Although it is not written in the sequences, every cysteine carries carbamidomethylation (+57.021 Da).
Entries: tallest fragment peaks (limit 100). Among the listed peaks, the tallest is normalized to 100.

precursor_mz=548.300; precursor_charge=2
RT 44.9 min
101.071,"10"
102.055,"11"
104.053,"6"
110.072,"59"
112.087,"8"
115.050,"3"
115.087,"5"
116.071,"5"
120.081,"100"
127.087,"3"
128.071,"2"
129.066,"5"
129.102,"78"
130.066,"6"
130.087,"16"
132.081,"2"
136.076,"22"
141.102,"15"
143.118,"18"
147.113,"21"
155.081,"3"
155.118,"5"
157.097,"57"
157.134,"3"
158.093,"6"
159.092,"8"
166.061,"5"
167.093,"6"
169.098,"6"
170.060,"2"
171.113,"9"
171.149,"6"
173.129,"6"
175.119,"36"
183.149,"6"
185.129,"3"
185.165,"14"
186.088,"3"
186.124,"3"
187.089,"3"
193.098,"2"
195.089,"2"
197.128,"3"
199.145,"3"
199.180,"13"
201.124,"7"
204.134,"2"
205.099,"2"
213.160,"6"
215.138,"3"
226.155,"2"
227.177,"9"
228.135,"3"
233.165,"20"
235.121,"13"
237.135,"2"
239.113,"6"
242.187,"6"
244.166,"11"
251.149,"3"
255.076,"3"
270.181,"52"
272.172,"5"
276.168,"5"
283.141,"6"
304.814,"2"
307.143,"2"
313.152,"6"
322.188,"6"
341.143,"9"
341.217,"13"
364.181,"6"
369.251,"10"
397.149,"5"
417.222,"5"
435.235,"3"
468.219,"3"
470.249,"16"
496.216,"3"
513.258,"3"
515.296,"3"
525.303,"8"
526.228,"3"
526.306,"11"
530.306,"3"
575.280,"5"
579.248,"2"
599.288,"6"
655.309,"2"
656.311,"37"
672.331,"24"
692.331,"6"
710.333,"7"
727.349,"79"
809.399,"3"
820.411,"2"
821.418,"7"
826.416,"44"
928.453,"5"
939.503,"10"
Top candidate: [Carbamyl]-LLVAGEGHTR
Reliability: 0.99
Next best: none
Mods: carbamylation on the N-terminus; Chemical formula: C46H78N16O15; Backbone bonds with an ion: 8 of 9; Source protein: Alanine aminotransferase 1 (GPT, P24298); Organism: Homo sapiens; Measured neutral mass: 1094.585 Da; Residues whose order the peaks leave open: G7-H8
Fragment annotation: 101.071 internal-AG-CO | 102.055 imm(E) | 110.072 imm(H) | 112.087 imm(R-NH3) | 129.066 internal-AG | 129.102 a1 | 143.118 internal-VA-CO | 157.097 b1 | 158.093 y1-NH3 | 167.093 internal-GH-CO | 171.113 internal-VA | 175.119 y1 | 185.165 internal-LV-CO | 195.089 internal-GH | 213.160 internal-LV | 228.135 internal-VAG | 239.113 internal-HT | 242.187 a2 | 270.181 b2 | 276.168 y2 | 341.217 internal-LVAG | 364.181 y7^2 | 369.251 b3 | 470.249 y4 | 599.288 y5 | 656.311 y6 | 727.349 y7 | 809.399 y8-NH3 | 826.416 y8 | 939.503 y9

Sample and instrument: Organism(s): Homo sapiens. Experimental condition: material: liver tissue; method: LC-MS/MS, Q Exactive HF. The peptides result from digestion with trypsin. Method used for fragmentation: HCD.